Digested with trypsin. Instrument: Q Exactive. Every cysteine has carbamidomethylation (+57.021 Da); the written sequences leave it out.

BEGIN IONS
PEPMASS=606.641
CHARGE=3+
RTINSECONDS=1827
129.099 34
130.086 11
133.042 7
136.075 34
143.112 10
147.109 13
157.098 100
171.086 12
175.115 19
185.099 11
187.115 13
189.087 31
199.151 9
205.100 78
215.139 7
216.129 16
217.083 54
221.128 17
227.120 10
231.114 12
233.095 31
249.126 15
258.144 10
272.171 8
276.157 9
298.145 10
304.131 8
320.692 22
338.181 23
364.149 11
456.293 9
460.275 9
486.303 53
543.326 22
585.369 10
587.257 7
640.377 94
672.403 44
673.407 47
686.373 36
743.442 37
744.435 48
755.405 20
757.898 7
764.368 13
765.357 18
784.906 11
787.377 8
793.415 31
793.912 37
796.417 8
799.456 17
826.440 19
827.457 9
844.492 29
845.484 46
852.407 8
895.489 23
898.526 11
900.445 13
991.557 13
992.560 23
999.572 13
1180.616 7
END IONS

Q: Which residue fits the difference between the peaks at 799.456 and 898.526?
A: Gap 99.070: valine (V), residue mass 99.068.

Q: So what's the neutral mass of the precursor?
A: 1816.901 Da, found by subtracting 1.00728 from the m/z and multiplying the difference by 3.

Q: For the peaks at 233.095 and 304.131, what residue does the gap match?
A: The gap amounts to 71.036; the matching residue is alanine (A) at residue mass 71.037.

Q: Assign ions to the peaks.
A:
y1-NH3	130.086
imm(Y)	136.075
a2	205.100
b2	233.095
y2-H2O	258.144
y2	276.157
b3	304.131
HTV internal	338.181
y4	460.275
y6	686.373
y13++	757.898
y14-NH3++	784.906
y14++	793.415
y14++ isotope	793.912
y7	799.456
y8	898.526
y9	999.572

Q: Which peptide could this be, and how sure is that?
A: {"TMAYTNHTVLPEALEK": "99%"}

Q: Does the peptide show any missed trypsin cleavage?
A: Missed sites: 0.

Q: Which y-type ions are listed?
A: y2, y4, y6, y7, y8, y9, y13 and y14.